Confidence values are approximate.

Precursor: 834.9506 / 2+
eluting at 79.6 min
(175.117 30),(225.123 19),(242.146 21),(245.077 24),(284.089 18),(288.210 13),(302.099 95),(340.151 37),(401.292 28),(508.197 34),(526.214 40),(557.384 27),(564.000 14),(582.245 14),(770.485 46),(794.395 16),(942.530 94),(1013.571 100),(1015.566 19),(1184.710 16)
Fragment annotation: 175.117 is y1 +R, 401.292 is y3 +LL, 557.384 is y5 +GV, 770.485 is y7 +NV, 942.530 is y9 +GD, 1013.571 is y10 +A, 242.146 is b2 +QL, 225.123 is b2-NH3, 340.151 is b3-NH3, 526.214 is b5-NH3, 245.077 is int. DE, 284.089 is int. DEG-H2O, 302.099 is int. DEG
Peptide matches:
1) QLDEGLAGDNVGVLLR 90%
Molecular formula: C71H121N21O25
Theoretical neutral mass: 1667.8842 Da
Precursor mass error: +1.4 ppm
Explained intensity: 82%
Backbone bonds with an ion: 7 of 15
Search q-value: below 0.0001
From protein: Elongation factor Tu (tuf, Q04N79)
Position in protein: 269-284
Taxon: Streptococcus pneumoniae
Precursor neutral mass: 1667.887 Da
Order not fixed by the main ion series: Q1-L2, D3-L6, G8-D9, N10-V11, G12-V13

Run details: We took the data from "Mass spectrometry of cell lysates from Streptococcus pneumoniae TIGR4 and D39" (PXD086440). Organisms in this study: Streptococcus pneumoniae TIGR4 and Streptococcus pneumoniae D39. Recorded for this sample: strain: TIGR4; genotype: wild type; material: cell lysate; extract: size-exclusion fractions 4-5, >10 kDa, SDS-PAGE band. Enzymatic digestion was performed using trypsin. Run on Q Exactive HF.